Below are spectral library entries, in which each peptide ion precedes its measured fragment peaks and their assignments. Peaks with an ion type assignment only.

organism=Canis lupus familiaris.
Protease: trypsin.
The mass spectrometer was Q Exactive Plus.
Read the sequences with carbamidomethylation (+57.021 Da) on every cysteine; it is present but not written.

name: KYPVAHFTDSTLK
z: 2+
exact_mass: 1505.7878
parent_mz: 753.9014
mz: [110.071, 129.102, 136.076, 147.113, 260.197, 268.165, 292.166, 448.280, 474.743, 559.792, 608.321, 664.348, 811.415, 948.477, 1019.514, 1118.568, 1215.636]
intensity: [182, 999, 158, 271, 121, 145, 80, 112, 124, 79, 551, 89, 216, 230, 264, 80, 349]
assignment: ["immonium H", "y1-H2O", "immonium Y", "y1", "y2", "internal PVA", "b2", "y4", "y8²⁺", "y10²⁺", "y11²⁺", "y6", "y7", "y8", "y9", "y10", "y11"]
Match probability: 0.99

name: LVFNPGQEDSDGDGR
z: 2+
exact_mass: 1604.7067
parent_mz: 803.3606
mz: [120.081, 155.081, 175.119, 185.165, 213.160, 232.140, 234.124, 262.119, 269.125, 283.140, 360.228, 361.187, 404.188, 412.183, 474.272, 480.687, 519.214, 527.208, 558.217, 566.729, 606.247, 721.274, 850.316, 978.380, 1035.397, 1132.450, 1246.494, 1393.563]
intensity: [556, 109, 147, 569, 541, 679, 123, 226, 36, 175, 96, 39, 479, 58, 35, 44, 51, 71, 99, 537, 367, 212, 198, 104, 322, 999, 160, 153]
assignment: ["immonium F", "internal PG", "y1", "a2", "b2", "y2", "internal FN-CO", "internal FN", "internal NPG", "internal PGQ", "b3", "internal VFN", "y4", "internal PGQE", "b4", "y9-H2O²⁺", "y5", "internal PGQED", "y11-NH3²⁺", "y11²⁺", "y6", "y7", "y8", "y9", "y10", "y11", "y12", "y13"]
Match probability: 0.99

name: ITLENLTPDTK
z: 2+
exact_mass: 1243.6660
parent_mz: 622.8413
mz: [86.097, 101.108, 102.055, 147.113, 185.092, 187.144, 213.087, 215.139, 228.134, 243.134, 244.094, 248.160, 310.212, 314.135, 357.177, 363.186, 458.225, 460.240, 507.258, 561.289, 899.454, 917.457, 1030.541, 1131.586]
intensity: [999, 36, 61, 271, 41, 350, 78, 287, 33, 70, 34, 265, 74, 66, 63, 38, 33, 438, 57, 119, 36, 97, 66, 39]
assignment: ["immonium L/I", "immonium K", "immonium E", "y1", "internal PD-CO", "a2", "internal PD", "b2", "internal NL", "internal LE", "internal EN", "y2", "b3-H2O", "internal TPD", "internal LEN", "y3", "internal TLEN", "y4", "y9-NH3²⁺", "y5", "y8-H2O", "y8", "y9", "y10"]
Match probability: 0.99